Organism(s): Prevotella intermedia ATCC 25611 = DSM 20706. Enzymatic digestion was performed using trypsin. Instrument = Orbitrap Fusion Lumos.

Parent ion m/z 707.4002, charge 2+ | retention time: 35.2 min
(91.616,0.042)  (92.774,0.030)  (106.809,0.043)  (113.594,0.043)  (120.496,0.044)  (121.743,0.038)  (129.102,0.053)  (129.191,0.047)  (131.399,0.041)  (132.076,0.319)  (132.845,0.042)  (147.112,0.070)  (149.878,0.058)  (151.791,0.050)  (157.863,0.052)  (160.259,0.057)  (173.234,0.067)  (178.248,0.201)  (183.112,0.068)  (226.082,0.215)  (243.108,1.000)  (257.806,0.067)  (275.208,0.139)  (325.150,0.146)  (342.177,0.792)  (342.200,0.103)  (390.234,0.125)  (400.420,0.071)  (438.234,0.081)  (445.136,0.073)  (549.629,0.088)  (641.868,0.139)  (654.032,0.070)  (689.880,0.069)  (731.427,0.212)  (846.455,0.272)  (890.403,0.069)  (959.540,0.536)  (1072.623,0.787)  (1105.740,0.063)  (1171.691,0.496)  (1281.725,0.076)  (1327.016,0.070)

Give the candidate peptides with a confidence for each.
NQVILDIEVDKK
Conf.: 99%

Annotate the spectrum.
129.102 (y1-H2O), 147.112 (y1), 226.082 (b2-NH3), 243.108 (b2), 275.208 (y2), 325.150 (b3-NH3), 342.177 (b3), 342.200 (int ILD), 390.234 (y3), 438.234 (b4-NH3), 641.868 (y11-NH3^2), 731.427 (y6), 846.455 (y7), 959.540 (y8), 1072.623 (y9), 1171.691 (y10)

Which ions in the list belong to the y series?
y1, y2, y3, y6, y7, y8, y9 and y10.